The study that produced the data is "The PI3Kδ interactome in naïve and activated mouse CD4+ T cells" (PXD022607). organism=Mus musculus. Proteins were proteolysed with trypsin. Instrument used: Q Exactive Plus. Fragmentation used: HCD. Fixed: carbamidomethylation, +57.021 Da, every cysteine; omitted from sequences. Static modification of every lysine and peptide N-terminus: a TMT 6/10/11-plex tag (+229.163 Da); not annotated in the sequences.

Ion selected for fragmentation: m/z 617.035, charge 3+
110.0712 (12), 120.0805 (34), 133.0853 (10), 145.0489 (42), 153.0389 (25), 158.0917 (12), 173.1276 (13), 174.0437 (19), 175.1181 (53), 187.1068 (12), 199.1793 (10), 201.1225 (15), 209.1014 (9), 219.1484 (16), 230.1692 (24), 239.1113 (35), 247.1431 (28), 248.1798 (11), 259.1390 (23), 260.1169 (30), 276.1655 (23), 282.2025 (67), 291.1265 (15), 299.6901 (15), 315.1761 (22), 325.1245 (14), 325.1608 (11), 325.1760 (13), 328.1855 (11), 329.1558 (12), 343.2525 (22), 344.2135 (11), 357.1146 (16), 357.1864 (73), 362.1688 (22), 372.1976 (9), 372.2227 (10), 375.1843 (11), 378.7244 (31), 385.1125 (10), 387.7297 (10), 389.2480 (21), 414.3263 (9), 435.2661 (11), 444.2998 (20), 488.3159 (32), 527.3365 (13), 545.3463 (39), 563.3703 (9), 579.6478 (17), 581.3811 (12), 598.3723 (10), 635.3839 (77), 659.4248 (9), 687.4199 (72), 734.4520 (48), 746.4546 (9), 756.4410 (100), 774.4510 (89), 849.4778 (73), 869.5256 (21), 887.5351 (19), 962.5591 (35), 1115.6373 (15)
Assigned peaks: 175.1181 (y1); 276.1655 (y2); 389.2480 (y3); 488.3159 (y4); 635.3839 (y5); 734.4520 (y6); 849.4778 (y7); 962.5591 (y8); 343.2525 (b1); 444.2998 (b2); 545.3463 (b3); 687.4199 (b5); 774.4510 (b6); 887.5351 (b7); 1115.6373 (b9); 158.0917 (y1-NH3); 259.1390 (y2-NH3); 372.2227 (y3-NH3); 527.3365 (b3-H2O); 598.3723 (b4-H2O); 756.4410 (b6-H2O); 869.5256 (b7-H2O); 659.4248 (a5); 746.4546 (a6); 173.1276 (int(SL-CO)); 201.1225 (int(SL)); 219.1484 (int(VF-CO)); 247.1431 (int(VF)); 328.1855 (int(LDV)); 362.1688 (int(DVF)); 120.0805 (F immonium); 230.1692 (tag ion)
Proposed peptide: LTTAASLLDVFVLTR (very high, 99%)
Chemical formula: C82[13C]4H146N19[15N]O24
Monoisotopic mass: 1848.0923 Da
Matched intensity: 62%
Bonds covered: 13 of 14
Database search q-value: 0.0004